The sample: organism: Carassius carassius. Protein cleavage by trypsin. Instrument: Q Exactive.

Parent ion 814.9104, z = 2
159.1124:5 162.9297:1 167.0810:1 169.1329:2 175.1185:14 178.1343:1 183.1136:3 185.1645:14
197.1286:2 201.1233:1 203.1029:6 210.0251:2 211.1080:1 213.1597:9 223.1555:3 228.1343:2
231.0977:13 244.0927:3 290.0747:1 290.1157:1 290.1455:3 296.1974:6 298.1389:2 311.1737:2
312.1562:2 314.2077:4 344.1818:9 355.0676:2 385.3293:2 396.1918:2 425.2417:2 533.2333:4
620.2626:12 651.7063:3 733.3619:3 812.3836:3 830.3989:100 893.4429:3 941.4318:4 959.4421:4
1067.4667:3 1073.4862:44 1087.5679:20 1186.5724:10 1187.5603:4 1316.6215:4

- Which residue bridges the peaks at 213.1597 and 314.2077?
  The residue matching the gap of 101.0480 is threonine (T), residue mass 101.0477.

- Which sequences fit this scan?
  LVTELNEPLSNEDR, firm

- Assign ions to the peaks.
  175.1185	y1
183.1136	int(VT-H2O)
185.1645	a2
201.1233	int(VT)
203.1029	int(TE-CO)
213.1597	b2
228.1343	int(LN)
231.0977	int(TE)
244.0927	int(NE)
290.1455	y2
296.1974	b3-H2O
314.2077	b3
344.1818	int(TEL)
425.2417	b4-H2O
533.2333	y4
620.2626	y5
812.3836	y7-H2O
830.3989	y7
941.4318	y8-H2O
959.4421	y8
1073.4862	y9
1186.5724	y10